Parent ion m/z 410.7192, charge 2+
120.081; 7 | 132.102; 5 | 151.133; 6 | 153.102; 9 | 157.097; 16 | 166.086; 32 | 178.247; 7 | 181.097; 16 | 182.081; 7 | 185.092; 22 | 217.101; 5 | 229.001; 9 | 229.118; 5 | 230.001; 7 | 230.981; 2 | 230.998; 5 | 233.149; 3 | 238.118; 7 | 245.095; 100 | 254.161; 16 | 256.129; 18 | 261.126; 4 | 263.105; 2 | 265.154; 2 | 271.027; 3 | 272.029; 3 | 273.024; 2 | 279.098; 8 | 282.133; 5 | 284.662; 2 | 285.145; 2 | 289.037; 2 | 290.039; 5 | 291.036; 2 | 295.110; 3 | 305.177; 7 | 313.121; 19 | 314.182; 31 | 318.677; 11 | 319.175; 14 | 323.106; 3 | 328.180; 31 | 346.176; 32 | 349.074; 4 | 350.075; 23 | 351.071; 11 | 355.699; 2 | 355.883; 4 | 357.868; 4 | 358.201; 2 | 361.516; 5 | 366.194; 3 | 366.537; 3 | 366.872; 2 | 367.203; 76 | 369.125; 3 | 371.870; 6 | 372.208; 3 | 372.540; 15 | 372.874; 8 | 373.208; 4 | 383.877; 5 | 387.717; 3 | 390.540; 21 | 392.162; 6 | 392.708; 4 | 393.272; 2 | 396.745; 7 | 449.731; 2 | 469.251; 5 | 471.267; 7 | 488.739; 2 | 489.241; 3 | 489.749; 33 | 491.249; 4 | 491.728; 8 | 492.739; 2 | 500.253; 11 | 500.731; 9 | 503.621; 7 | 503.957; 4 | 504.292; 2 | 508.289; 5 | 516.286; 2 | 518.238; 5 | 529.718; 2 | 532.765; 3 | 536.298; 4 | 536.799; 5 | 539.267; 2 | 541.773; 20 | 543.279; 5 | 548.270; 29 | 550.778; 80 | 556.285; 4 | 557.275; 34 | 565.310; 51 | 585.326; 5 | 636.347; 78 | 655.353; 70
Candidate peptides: {"SPAGRSVF": "99%"}
Bonds covered: 7 of 7
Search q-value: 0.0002
Protein's organism: Homo sapiens
Measured neutral mass: 819.424 Da
Stretches of unproven order: none
Identified fragments: 166.086 [y_1+], 265.154 [y_2+], 508.289 [y_4+], 565.310 [y_5+], 636.347 [y_6+], 318.677 [y_6++], 367.203 [y_7++], 185.092 [b_2+], 256.129 [b_3+], 469.251 [b_5+], 556.285 [b_6+], 655.353 [b_7+], 328.180 [b_7++], 358.201 [y_7-H2O++], 238.118 [b_3-H2O+], 319.175 [b_7-H2O++], 157.097 [a_2+], 120.081 [immonium F]

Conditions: Species of origin: Homo sapiens. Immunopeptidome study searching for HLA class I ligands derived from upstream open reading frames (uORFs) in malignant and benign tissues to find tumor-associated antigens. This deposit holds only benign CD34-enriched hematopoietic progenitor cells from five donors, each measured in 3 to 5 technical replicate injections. Conditions of this sample: material: CD34-enriched hematopoietic progenitor cells from mobilized blood; clinical group: benign (no hematological malignancy); extract: HLA class I peptides (W6/32 immunoaffinity); method: nano-LC-MS/MS, Orbitrap Fusion Lumos, CID, positive. The samples were not digested with a protease. The spectra were recorded with CID fragmentation.